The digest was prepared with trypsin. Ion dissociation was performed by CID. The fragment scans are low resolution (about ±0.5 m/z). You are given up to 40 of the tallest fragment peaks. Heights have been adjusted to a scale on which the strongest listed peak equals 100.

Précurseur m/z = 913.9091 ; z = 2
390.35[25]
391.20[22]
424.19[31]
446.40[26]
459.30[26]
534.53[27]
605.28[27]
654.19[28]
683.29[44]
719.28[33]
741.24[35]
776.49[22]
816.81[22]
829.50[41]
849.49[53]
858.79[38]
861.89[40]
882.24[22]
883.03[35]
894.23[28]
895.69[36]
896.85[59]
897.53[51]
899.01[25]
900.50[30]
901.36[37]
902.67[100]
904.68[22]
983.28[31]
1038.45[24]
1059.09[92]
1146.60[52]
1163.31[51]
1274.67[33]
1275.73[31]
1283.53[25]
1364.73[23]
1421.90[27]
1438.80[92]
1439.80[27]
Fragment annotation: 902.67 = y8, 1274.67 = y11, 719.28 = y12 2+, 1275.73 = y11 isotope, 654.19 = a5, 446.40 = y4, 390.35 = b3, 1364.73 = b11-NH3, 904.68 = precursor-H2O 2+
First choice: M[+15.9949]EIYENENDQVDAIK, probability 0.90
Elemental formula: C76H119N19O31S
Monoisotopic mass: 1825.8040 Da
Precursor error: -0.2 ppm
Matched intensity: 21%
Bond coverage: 4 of 14
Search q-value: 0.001
Measured neutral mass: 1825.804 Da